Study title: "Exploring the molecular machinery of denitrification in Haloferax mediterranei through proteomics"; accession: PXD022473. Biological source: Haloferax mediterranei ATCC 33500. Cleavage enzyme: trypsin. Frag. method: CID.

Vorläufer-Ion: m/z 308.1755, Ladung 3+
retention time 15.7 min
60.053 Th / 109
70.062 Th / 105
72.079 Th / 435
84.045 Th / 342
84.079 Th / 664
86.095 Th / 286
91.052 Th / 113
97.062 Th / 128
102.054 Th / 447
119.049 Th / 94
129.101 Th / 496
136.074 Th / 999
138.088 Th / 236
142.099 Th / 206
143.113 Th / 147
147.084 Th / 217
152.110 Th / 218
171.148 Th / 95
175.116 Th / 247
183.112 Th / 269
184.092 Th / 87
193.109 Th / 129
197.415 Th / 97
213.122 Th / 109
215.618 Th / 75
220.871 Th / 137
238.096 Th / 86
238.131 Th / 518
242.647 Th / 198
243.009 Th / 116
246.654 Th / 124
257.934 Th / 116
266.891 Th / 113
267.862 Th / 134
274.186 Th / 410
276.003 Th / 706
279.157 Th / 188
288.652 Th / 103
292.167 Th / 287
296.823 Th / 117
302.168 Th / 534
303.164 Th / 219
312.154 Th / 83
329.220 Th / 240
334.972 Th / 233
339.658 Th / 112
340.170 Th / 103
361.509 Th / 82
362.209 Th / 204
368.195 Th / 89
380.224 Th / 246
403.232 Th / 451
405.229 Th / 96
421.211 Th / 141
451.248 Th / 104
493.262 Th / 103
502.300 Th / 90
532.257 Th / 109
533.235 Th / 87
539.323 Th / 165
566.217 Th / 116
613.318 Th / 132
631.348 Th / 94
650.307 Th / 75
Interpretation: YKEVEVR (0.90)
Formula: C41H67N11O13 | Share of listed intensity explained: 34% | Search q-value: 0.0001 | Taxon: Haloferax mediterranei | Observed mass: 921.505 Da | Stretches of unproven order: V6-R7
Marked peaks: Imm-V at 72.079, Imm-E-H2O at 84.045, Imm-E at 102.054, Imm-Y at 136.074, y4-H2O^2 at 242.647, y2 at 274.186, b2 at 292.167, precursor-H2O^3 at 302.168, y6^2 at 380.224, y3 at 403.232, b3 at 421.211, y4 at 502.300, y5 at 631.348